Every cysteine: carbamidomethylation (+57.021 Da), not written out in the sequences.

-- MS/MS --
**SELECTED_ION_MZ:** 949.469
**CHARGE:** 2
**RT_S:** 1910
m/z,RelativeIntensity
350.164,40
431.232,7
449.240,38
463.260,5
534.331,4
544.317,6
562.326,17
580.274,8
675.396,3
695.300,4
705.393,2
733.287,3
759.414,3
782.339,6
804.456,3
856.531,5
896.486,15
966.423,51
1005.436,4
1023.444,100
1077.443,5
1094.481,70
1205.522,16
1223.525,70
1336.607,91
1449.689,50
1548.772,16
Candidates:
- SYVVILEAGPSSDMSQSK - 99%
Monoisotopic mass: 1896.9139 Da | Precursor neutral mass: 1896.923 Da | Order taken from the database: S1-V3, P10-S11, S15-K18
Fragment annotation: 431.232 is b4-H2O, 449.240 is b4, 534.331 is a5, 544.317 is b5-H2O, 562.326 is b5, 580.274 is y5, 695.300 is y6, 782.339 is y7, 804.456 is b7, 966.423 is y9, 1005.436 is y10-H2O, 1023.444 is y10, 1077.443 is y11-NH3, 1094.481 is y11, 1205.522 is y12-H2O, 1223.525 is y12, 1336.607 is y13, 1449.689 is b14, 1548.772 is y15

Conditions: The sample was sourced from Arabidopsis thaliana. Sample details: material: rosette leaf, StrepTactin affinity eluate. Proteins were cut into peptides with trypsin. The measurements were made on Q Exactive.